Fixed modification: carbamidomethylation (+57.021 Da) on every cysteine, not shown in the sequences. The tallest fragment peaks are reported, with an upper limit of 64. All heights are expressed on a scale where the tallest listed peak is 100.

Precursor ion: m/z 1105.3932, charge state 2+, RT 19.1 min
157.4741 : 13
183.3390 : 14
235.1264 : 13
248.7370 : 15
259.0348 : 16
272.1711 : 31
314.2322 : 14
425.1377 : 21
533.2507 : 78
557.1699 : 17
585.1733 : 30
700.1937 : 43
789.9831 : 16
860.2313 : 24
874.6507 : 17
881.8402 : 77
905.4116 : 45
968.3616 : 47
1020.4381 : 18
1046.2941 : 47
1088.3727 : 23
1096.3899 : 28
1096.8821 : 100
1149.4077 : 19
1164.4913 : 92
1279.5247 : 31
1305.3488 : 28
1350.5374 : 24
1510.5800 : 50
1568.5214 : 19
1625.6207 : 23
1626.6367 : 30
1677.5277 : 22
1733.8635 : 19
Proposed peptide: CDGDHDCADGSDEKDCTPR (99%)
Elemental formula: C81H124N28O39S3; Calculated mass: 2208.7743 Da; Mass error: -1.1 ppm; Matched intensity: 76%; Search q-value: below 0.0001; Protein match: Prolow-density lipoprotein receptor-related protein 1 (LRP1, Q07954); Protein positions: 3594-3612; Species: Homo sapiens; Neutral mass: 2208.772 Da; Order not shown by the fragments: C1-D4, G10-S11, E13-D15, C16-T17, P18-R19
Assignments:
mz,ion
272.1711,y2
425.1377,internal-DGDH
533.2507,y4
585.1733,b5
700.1937,b6
860.2313,b7
881.8402,y15^2
905.4116,y7
1020.4381,y8
1046.2941,b9
1096.3899,parent-H2O^2
1096.8821,parent-NH3^2
1164.4913,y10
1279.5247,y11
1305.3488,b12
1350.5374,y12
1510.5800,y13
1625.6207,y14
1626.6367,y14 iso1
1677.5277,b15

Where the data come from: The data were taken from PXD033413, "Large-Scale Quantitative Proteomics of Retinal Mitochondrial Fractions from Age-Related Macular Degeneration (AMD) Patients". Derived from Homo sapiens. Sample conditions: material: retinal pigment epithelium, organelle-enriched fraction; clinical group: no AMD (Minnesota Grading System stage 1). The digesting enzyme was trypsin. Instrument = Orbitrap Fusion Lumos.